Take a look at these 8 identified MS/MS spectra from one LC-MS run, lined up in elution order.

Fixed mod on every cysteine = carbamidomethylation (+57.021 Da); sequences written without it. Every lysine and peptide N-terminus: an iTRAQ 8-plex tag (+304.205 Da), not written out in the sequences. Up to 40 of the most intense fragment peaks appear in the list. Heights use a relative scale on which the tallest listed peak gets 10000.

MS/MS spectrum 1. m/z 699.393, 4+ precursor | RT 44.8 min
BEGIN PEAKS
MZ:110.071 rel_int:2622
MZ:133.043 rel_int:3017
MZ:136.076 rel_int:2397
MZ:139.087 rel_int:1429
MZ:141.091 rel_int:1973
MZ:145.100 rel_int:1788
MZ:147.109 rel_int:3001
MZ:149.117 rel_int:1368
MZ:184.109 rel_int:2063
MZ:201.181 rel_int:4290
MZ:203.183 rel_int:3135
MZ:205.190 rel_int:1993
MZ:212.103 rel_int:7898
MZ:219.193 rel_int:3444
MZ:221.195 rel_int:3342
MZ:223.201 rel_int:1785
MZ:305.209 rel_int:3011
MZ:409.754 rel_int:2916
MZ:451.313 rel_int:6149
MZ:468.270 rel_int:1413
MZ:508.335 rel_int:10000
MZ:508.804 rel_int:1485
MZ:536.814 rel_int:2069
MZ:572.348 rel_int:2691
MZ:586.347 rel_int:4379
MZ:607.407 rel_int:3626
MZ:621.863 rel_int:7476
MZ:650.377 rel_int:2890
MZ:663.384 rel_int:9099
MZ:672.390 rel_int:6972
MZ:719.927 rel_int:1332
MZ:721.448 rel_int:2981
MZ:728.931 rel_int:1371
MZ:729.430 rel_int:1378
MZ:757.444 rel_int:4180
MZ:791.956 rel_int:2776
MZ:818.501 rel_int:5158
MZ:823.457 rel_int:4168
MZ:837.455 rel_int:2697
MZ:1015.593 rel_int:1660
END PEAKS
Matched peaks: 451.313 = y1 | 508.335 = y2 | 607.407 = y3 | 721.448 = y4 | 818.501 = y5 | 409.754 = y5++ | 468.270 = b1 | 1015.593 = b3 | 536.814 = b4++ | 586.347 = b5++ | 621.863 = b6++ | 672.390 = b7++ | 728.931 = b8++ | 757.444 = b9++ | 837.455 = b10++ | 663.384 = b7-H2O++ | 719.927 = b8-H2O++ | 184.109 = internal PN-CO | 212.103 = internal PN | 133.043 = C(cam) immonium | 136.076 = Y immonium | 305.209 = tag ion | 729.430 = b8++ 13C
Leading candidate: YKDGVATIGCVGFPNVGK
Match confidence: secure
Other contenders: none found
Modified residues: only the fixed ones | Source protein: Guanine nucleotide-binding protein-like 1 (GNL1, A0A452FB45) | Protein's organism: Capra hircus

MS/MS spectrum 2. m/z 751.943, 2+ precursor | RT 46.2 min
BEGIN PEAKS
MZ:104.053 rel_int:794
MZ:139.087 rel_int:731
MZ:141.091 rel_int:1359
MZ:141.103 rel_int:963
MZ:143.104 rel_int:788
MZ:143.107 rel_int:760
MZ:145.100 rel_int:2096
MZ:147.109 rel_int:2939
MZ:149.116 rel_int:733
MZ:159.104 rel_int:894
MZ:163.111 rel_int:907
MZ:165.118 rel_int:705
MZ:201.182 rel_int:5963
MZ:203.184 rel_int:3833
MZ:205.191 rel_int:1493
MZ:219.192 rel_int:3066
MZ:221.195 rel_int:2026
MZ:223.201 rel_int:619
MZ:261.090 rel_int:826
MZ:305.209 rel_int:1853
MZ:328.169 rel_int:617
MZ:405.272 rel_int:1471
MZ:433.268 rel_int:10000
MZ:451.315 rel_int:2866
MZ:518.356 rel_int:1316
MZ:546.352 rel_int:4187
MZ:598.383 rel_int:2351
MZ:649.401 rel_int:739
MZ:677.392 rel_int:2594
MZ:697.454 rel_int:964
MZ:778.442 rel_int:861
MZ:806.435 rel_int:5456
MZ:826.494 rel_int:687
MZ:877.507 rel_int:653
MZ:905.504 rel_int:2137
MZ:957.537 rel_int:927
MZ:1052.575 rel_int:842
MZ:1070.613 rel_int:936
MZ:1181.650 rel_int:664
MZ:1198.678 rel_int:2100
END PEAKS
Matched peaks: 451.315 = y1 | 598.383 = y2 | 697.454 = y3 | 826.494 = y4 | 957.537 = y5 | 1070.613 = y6 | 433.268 = b1 | 546.352 = b2 | 677.392 = b3 | 806.435 = b4 | 905.504 = b5 | 1052.575 = b6 | 405.272 = a1 | 518.356 = a2 | 649.401 = a3 | 778.442 = a4 | 877.507 = a5 | 261.090 = internal ME | 104.053 = M immonium | 305.209 = tag ion
Leading candidate: QLMEVFK
Match confidence: secure
Other contenders: none found
Modified residues: only the fixed ones

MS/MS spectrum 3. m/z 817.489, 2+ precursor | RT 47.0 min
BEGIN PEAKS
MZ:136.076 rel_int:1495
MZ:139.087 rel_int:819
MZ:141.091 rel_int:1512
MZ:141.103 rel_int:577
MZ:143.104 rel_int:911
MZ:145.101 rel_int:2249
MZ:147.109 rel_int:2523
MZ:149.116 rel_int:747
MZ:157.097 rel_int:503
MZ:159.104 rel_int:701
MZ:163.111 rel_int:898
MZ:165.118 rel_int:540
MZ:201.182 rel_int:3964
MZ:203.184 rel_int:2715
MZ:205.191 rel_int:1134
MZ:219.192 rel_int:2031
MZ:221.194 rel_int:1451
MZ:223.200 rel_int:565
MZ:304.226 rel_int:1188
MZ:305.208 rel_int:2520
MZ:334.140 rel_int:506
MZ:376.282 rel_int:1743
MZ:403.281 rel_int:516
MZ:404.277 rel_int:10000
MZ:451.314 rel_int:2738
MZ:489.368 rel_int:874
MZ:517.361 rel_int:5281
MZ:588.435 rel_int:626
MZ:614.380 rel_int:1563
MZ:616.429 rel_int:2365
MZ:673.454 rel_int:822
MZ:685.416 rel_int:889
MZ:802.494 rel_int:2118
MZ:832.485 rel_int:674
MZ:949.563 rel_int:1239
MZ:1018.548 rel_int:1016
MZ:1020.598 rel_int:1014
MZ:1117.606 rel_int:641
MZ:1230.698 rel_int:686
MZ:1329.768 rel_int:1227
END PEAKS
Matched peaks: 451.314 = y1 | 614.380 = y2 | 685.416 = y3 | 832.485 = y4 | 1018.548 = y6 | 1117.606 = y7 | 1230.698 = y8 | 404.277 = b1 | 517.361 = b2 | 616.429 = b3 | 673.454 = b4 | 802.494 = b5 | 949.563 = b6 | 1020.598 = b7 | 376.282 = a1 | 489.368 = a2 | 588.435 = a3 | 157.097 = internal VG | 334.140 = internal GEF | 136.076 = Y immonium
Leading candidate: VLVGEFAYK
Match confidence: secure
Other contenders: none found
Modified residues: only the fixed ones

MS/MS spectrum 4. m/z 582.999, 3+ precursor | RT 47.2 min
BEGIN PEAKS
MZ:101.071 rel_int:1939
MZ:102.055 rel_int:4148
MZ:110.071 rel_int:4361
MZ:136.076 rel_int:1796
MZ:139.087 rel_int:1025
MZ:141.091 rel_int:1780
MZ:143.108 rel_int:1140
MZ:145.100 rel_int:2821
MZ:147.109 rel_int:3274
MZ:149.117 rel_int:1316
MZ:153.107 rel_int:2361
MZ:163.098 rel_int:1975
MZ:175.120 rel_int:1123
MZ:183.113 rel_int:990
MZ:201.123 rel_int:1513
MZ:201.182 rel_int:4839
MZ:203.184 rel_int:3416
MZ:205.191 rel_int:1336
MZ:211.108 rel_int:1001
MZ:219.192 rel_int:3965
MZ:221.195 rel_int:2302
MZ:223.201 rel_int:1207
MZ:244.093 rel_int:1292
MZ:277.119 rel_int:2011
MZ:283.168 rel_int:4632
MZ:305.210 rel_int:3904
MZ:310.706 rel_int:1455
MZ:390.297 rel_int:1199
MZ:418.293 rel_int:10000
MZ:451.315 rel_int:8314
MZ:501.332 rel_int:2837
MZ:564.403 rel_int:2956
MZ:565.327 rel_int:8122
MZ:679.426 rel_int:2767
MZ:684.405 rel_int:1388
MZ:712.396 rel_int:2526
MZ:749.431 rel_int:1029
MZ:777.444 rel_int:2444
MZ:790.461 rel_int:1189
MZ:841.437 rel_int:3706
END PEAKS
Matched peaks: 451.315 = y1 | 564.403 = y2 | 679.426 = y3 | 418.293 = b1 | 565.327 = b2 | 712.396 = b3 | 841.437 = b4 | 790.461 = y4-NH3 | 501.332 = b2-CH4SO | 777.444 = b4-CH4SO | 390.297 = a1 | 684.405 = a3 | 101.071 = Q immonium | 102.055 = E immonium | 305.210 = tag ion
Leading candidate: IM(+15.99)FEVQDLK
Match confidence: secure
Other contenders: none found
Modified residues: oxidation on M2

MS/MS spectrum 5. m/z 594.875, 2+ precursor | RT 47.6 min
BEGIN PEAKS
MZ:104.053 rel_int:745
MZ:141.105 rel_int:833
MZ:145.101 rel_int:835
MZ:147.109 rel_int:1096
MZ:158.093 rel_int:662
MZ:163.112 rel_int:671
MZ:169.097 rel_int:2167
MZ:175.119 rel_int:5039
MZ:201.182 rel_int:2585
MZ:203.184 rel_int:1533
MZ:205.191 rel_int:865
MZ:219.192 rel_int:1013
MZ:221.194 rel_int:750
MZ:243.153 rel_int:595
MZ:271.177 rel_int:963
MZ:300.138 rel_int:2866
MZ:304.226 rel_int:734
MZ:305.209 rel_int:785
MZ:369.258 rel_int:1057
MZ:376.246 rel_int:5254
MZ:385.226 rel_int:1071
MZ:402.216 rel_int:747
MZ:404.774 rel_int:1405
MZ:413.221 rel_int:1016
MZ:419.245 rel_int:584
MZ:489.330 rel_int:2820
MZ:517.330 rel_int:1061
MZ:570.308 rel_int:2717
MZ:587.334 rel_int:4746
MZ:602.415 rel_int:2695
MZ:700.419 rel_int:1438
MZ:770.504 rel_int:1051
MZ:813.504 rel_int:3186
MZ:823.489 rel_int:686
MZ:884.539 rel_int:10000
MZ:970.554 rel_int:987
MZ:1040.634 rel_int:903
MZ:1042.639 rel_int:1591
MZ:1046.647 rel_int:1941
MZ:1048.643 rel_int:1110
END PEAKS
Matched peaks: 175.119 = y1 | 419.245 = y3 | 587.334 = y5 | 700.419 = y6 | 813.504 = y7 | 376.246 = b1 | 489.330 = b2 | 602.415 = b3 | 770.504 = b5 | 158.093 = y1-NH3 | 271.177 = y2-NH3 | 402.216 = y3-NH3 | 570.308 = y5-NH3 | 169.097 = internal PA | 300.138 = internal PAM | 413.221 = internal LPAM | 104.053 = M immonium
Leading candidate: ALLPAMIR
Match confidence: secure
Other contenders: none found
Modified residues: only the fixed ones | Source protein: Dehydrogenase/reductase SDR family member 7B (DHRS7B, A0A8C2P928) | Protein's organism: Capra hircus

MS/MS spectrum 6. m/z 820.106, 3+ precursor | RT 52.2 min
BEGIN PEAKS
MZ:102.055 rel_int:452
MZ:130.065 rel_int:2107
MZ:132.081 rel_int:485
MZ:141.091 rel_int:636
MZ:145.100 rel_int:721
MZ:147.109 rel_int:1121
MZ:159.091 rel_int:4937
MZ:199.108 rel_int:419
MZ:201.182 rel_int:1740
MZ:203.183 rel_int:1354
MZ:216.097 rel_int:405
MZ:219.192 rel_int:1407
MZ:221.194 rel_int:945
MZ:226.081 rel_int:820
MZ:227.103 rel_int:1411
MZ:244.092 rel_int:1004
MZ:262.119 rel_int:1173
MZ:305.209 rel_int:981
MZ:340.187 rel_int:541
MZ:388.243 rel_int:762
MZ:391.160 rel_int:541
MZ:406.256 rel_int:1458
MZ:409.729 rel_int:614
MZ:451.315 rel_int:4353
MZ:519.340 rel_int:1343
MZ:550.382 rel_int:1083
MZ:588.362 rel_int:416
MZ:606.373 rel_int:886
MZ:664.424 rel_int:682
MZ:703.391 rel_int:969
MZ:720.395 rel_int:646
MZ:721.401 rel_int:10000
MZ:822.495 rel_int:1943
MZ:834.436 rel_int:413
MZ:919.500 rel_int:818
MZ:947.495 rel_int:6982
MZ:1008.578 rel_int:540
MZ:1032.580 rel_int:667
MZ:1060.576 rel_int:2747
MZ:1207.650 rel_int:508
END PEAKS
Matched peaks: 451.315 = y1 | 550.382 = y2 | 664.424 = y3 | 822.495 = y5 | 1008.578 = y6 | 406.256 = b1 | 519.340 = b2 | 606.373 = b3 | 721.401 = b4 | 947.495 = b6 | 1060.576 = b7 | 1207.650 = b8 | 588.362 = b3-H2O | 703.391 = b4-H2O | 919.500 = a6 | 1032.580 = a7 | 199.108 = internal PE-CO | 216.097 = internal NE-CO | 226.081 = internal NE-H2O | 227.103 = internal PE | 244.092 = internal NE | 262.119 = internal FN | 340.187 = internal PEL | 391.160 = internal FNE | 102.055 = E immonium | 159.091 = W immonium | 305.209 = tag ion
Leading candidate: TLSDPELFNEWTGNVK
Match confidence: secure
Other contenders: none found
Modified residues: only the fixed ones

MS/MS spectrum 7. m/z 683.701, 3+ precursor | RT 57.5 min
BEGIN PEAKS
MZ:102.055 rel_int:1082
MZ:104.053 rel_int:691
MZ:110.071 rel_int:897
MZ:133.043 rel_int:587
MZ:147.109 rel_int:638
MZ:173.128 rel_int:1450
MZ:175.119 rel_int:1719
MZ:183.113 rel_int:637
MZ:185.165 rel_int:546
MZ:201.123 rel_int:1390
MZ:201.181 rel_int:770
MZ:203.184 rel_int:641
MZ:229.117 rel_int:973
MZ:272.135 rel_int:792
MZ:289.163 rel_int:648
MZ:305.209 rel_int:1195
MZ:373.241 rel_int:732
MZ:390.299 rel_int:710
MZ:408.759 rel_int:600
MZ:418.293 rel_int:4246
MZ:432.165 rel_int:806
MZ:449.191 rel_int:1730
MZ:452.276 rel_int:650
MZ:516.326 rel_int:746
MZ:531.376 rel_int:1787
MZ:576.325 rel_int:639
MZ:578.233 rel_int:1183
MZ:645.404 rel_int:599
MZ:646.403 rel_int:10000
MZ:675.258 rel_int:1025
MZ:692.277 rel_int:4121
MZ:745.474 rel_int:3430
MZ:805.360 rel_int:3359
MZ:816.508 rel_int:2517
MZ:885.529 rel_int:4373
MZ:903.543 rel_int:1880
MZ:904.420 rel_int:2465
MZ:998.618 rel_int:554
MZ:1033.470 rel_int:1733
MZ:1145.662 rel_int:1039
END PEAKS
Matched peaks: 175.119 = y1 | 289.163 = y2 | 449.191 = y3 | 578.233 = y4 | 692.277 = y5 | 805.360 = y6 | 904.420 = y7 | 1033.470 = y8 | 418.293 = b1 | 531.376 = b2 | 646.403 = b3 | 745.474 = b4 | 816.508 = b5 | 903.543 = b6 | 1145.662 = b8 | 272.135 = y2-NH3 | 432.165 = y3-NH3 | 675.258 = y5-NH3 | 885.529 = b6-H2O | 998.618 = b7-H2O | 390.299 = a1 | 173.128 = internal SL-CO | 183.113 = internal SL-H2O | 201.123 = internal SL | 229.117 = internal LD | 102.055 = E immonium | 133.043 = C(cam) immonium
Leading candidate: ILDVASLEVLNECNR
Match confidence: secure
Other contenders: none found
Modified residues: only the fixed ones

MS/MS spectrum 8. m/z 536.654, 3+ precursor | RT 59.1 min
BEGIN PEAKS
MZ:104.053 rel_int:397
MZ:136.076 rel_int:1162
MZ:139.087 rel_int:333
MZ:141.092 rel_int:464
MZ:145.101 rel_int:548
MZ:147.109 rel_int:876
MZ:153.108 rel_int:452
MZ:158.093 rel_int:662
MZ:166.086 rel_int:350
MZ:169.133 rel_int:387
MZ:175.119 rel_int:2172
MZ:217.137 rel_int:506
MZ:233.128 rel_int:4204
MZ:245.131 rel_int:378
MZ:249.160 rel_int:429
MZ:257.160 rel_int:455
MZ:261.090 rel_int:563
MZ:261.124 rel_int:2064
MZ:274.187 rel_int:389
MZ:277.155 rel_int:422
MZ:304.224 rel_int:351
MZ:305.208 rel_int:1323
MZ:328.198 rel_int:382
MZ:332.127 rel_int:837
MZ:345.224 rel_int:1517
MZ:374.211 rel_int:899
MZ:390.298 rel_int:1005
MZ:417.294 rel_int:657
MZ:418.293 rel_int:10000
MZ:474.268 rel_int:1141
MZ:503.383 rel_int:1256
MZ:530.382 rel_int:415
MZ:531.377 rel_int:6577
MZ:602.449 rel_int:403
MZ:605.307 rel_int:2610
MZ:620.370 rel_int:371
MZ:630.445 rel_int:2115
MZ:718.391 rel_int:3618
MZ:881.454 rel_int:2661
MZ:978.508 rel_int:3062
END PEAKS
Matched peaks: 175.119 = y1 | 274.187 = y2 | 345.224 = y3 | 474.268 = y4 | 605.307 = y5 | 718.391 = y6 | 881.454 = y7 | 978.508 = y8 | 418.293 = b1 | 531.377 = b2 | 630.445 = b3 | 158.093 = y1-NH3 | 257.160 = y2-NH3 | 328.198 = y3-NH3 | 390.298 = a1 | 503.383 = a2 | 602.449 = a3 | 217.137 = internal LM-CO | 233.128 = internal PY-CO | 245.131 = internal LM | 249.160 = internal YL-CO | 261.090 = internal ME | 261.124 = internal PY | 277.155 = internal YL | 332.127 = internal MEA | 104.053 = M immonium | 136.076 = Y immonium
Leading candidate: LLVPYLMEAVR
Match confidence: secure
Other contenders: none found
Modified residues: only the fixed ones

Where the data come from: The sample is from Capra hircus. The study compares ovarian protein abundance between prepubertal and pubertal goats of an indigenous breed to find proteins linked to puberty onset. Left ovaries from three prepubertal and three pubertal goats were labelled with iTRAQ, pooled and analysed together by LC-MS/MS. Conditions of this sample: strain: Anhui white goat; material: ovary; itraq mix: prepubertal and pubertal ovaries. The sample was digested using trypsin. The peptides were measured on Q Exactive HF.